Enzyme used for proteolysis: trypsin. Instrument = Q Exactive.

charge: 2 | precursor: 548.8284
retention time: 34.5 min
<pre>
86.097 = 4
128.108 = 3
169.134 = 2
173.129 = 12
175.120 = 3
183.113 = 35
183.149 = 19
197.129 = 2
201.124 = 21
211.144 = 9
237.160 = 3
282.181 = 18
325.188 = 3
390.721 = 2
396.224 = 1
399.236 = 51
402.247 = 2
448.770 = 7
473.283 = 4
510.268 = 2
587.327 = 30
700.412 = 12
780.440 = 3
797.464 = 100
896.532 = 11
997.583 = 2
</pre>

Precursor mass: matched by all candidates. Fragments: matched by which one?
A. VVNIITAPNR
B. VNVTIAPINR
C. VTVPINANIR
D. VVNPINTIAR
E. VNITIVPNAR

VTVPINANIR (C).

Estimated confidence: very strong
Fragment annotation: 86.097 immonium L/I | 169.134 internal-VP-CO | 173.129 a2 | 175.120 y1 | 183.113 b2-H2O | 183.149 internal-PI-CO | 197.129 internal-VP | 201.124 b2 | 211.144 internal-PI | 282.181 b3-H2O | 325.188 internal-PIN | 390.721 y7-NH3²⁺ | 396.224 internal-PINA | 399.236 y7²⁺ | 402.247 y3 | 448.770 y8²⁺ | 473.283 y4 | 510.268 internal-PINAN | 587.327 y5 | 700.412 y6 | 780.440 y7-NH3 | 797.464 y7 | 896.532 y8 | 997.583 y9